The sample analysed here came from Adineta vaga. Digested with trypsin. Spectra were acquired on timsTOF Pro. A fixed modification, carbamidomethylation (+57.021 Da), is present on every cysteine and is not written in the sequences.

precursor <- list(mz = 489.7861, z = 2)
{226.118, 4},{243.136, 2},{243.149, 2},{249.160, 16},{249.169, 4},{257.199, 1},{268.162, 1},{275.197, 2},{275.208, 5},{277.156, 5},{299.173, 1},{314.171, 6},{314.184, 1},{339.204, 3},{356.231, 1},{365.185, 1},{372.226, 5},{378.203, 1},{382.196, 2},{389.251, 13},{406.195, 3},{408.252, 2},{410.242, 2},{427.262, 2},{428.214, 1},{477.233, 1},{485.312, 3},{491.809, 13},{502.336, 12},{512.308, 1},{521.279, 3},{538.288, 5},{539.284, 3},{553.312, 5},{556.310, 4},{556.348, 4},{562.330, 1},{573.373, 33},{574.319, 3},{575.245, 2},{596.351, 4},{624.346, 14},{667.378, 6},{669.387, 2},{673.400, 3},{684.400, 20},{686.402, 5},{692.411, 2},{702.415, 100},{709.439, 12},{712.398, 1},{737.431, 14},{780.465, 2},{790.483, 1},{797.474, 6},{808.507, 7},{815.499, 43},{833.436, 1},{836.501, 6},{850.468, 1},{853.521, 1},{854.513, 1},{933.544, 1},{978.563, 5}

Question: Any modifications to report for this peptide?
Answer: Negative.

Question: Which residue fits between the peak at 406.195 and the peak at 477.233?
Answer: The difference is 71.038, which corresponds to alanine (A), residue mass 71.037.

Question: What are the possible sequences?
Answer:
- YLEALNKK 99%

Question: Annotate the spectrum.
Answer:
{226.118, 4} ?,{243.136, 2} internal-LE,{243.149, 2} ?,{249.160, 16} a2,{249.169, 4} ?,{257.199, 1} y2-H2O,{268.162, 1} ?,{275.197, 2} ?,{275.208, 5} y2,{277.156, 5} b2,{299.173, 1} internal-ALN,{314.171, 6} internal-LEA,{314.184, 1} ?,{339.204, 3} ?,{356.231, 1} internal-LNK,{365.185, 1} ?,{372.226, 5} y3-NH3,{378.203, 1} a3,{382.196, 2} ?,{389.251, 13} y3,{406.195, 3} b3,{408.252, 2} y7 2+,{410.242, 2} ?,{427.262, 2} ?,{428.214, 1} internal-EALN,{477.233, 1} b4,{485.312, 3} y4-NH3,{491.809, 13} ?,{502.336, 12} y4,{512.308, 1} ?,{521.279, 3} ?,{538.288, 5} ?,{539.284, 3} ?,{553.312, 5} ?,{556.310, 4} ?,{556.348, 4} y5-NH3,{562.330, 1} ?,{573.373, 33} y5,{574.319, 3} ?,{575.245, 2} ?,{596.351, 4} ?,{624.346, 14} ?,{667.378, 6} ?,{669.387, 2} ?,{673.400, 3} ?,{684.400, 20} y6-H2O,{686.402, 5} ?,{692.411, 2} ?,{702.415, 100} y6,{709.439, 12} ?,{712.398, 1} ?,{737.431, 14} ?,{780.465, 2} ?,{790.483, 1} ?,{797.474, 6} ?,{808.507, 7} ?,{815.499, 43} y7,{833.436, 1} ?,{836.501, 6} ?,{850.468, 1} ?,{853.521, 1} ?,{854.513, 1} ?,{933.544, 1} ?,{978.563, 5} p